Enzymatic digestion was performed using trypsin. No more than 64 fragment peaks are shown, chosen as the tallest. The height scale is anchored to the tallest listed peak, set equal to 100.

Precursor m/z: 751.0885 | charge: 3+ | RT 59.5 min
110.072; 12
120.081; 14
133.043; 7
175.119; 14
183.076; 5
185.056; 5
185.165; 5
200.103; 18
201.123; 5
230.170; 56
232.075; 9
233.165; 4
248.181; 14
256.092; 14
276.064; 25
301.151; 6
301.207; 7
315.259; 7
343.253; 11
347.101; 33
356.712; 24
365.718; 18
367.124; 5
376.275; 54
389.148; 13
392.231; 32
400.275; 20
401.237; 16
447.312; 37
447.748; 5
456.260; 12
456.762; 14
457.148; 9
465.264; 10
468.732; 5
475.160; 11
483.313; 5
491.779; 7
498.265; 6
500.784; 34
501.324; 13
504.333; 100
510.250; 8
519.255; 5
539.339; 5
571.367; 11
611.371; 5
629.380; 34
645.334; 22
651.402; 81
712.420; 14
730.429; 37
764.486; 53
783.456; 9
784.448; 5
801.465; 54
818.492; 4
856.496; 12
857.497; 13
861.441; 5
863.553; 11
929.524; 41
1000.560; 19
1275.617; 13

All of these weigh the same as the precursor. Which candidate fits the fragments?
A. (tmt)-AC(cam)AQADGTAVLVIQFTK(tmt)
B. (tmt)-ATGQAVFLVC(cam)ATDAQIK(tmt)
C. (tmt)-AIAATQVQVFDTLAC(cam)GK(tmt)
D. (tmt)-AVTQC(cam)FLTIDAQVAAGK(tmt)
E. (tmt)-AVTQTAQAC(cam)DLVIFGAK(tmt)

Which one? E, (tmt)-AVTQTAQAC(cam)DLVIFGAK(tmt). The counts of b and y ions that match are 3 for A, 2 for B, 2 for C, 6 for D and 15 for E.

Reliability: firm
Ions assigned: 120.081: immonium F | 133.043: immonium C(cam) | 200.103: int. AQ | 201.123: int. VT | 230.170: cleaved tag | 232.075: int. AC(cam) | 276.064: int. C(cam)D | 301.151: int. QTA | 301.207: b1 | 347.101: int. AC(cam)D | 376.275: y1 | 389.148: int. C(cam)DL | 400.275: b2 | 447.312: y2 | 475.160: int. QAC(cam)D | 483.313: b3-H2O | 501.324: b3 | 504.333: y3 | 611.371: b4-H2O | 629.380: b4 | 651.402: y4 | 712.420: b5-H2O | 730.429: b5 | 764.486: y5 | 783.456: b6-H2O | 801.465: b6 | 863.553: y6 | 929.524: b7 | 1000.560: b8 | 1275.617: b10
Likely co-fragmented peptide: (tmt)-ILDAVDFPPER/2 at m/z 750.92, with 175.119: y1 | 498.265: y4 | 571.367: b3 | 645.334: y5 | 856.496: b6